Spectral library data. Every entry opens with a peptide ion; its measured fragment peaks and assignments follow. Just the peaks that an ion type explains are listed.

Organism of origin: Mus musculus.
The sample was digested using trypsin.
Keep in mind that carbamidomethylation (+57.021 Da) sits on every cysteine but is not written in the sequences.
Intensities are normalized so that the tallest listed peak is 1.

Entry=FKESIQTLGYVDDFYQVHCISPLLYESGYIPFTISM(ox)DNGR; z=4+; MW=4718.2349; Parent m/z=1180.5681
peak,Peak m/z,Abundance,assignment
1,120.081,0.038,imm(F)
2,136.076,0.783,imm(Y)
3,175.119,0.022,y1
4,183.149,0.040,internal PL-CO
5,193.097,0.031,internal GY-CO
6,211.144,0.054,internal PL
7,217.133,0.107,internal PF-CO
8,221.092,0.018,internal GY
9,232.141,0.023,y2
10,245.128,0.085,internal PF
11,249.160,0.061,internal LY-CO
12,265.118,0.032,internal YE-CO
13,276.170,0.024,b2
14,277.154,0.040,internal LY
15,293.113,0.099,internal YE
16,298.177,0.022,internal ISP
17,308.124,0.054,internal SGY
18,324.227,0.038,internal PLL
19,346.181,0.180,y3
20,362.133,0.050,internal YES-H2O
21,380.144,0.028,internal YES
22,406.198,0.025,internal LYE
23,437.166,0.029,internal YESG
24,461.210,0.033,y4
25,545.270,0.033,y10-CH4SO(2+)
26,568.263,0.068,y10-H2O(2+)
27,577.268,0.299,y10(2+)
28,605.330,0.031,b5
29,608.245,0.033,y5
30,616.336,0.031,internal PLLYE
31,631.278,0.072,y6-CH4SO
32,633.811,0.059,y11(2+)
33,695.277,0.185,y6
34,703.367,0.021,internal PLLYES
35,733.388,0.032,b6
36,744.362,0.036,y7-CH4SO
37,808.363,0.091,y7
38,834.444,0.023,b7
39,845.410,0.057,y8-CH4SO
40,876.762,0.026,b22(3+)
41,909.410,0.133,y8
42,947.521,0.061,b8
43,992.481,0.026,y9-CH4SO
44,1004.539,0.019,b9
45,1056.477,0.052,y9
46,1089.532,0.533,y10-CH4SO
47,1135.519,0.034,y10-H2O
48,1136.520,0.041,y10-NH3
49,1153.531,1.000,y10
50,1166.053,0.019,b19(2+)
51,1167.593,0.031,b10
52,1202.610,0.038,y11-CH4SO
53,1222.594,0.053,b20(2+)
54,1223.087,0.092,b20(2+)+i
55,1257.100,0.058,b21-H2O(2+)
56,1257.596,0.116,b21-NH3(2+)
57,1266.110,0.081,b21(2+)
58,1266.609,0.253,y11
59,1362.648,0.018,b23-NH3(2+)
60,1371.171,0.102,b23(2+)
61,1371.670,0.245,b23(2+)+i
62,1419.207,0.027,b24-NH3(2+)
63,1427.715,0.111,b24(2+)
64,1428.211,0.267,b24(2+)+i
65,1496.723,0.021,b13
66,1509.252,0.018,b25(2+)
67,1509.741,0.064,y14-CH4SO
68,1573.739,0.019,y14
//
How sure: high

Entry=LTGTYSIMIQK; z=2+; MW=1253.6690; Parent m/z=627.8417
peak,Peak m/z,Abundance,assignment
1,101.071,0.176,imm(Q)
2,129.102,1.000,y1-H2O
3,130.086,0.430,y1-NH3
4,136.076,0.818,imm(Y)
5,147.113,0.631,y1
6,187.144,0.832,a2
7,197.128,0.228,b2-H2O
8,215.139,0.546,b2
9,254.149,0.166,b3-H2O
10,257.161,0.194,y2-H2O
11,258.144,0.259,y2-NH3
12,275.172,0.284,y2
13,332.163,0.097,internal SIM
14,388.254,0.323,y3
15,483.262,0.123,y8-H2O(2+)
16,519.297,0.404,y4
17,632.380,0.195,y5
18,719.412,0.509,y6
19,882.475,0.448,y7
20,983.516,0.129,y8
21,1040.541,0.648,y9
//
How sure: high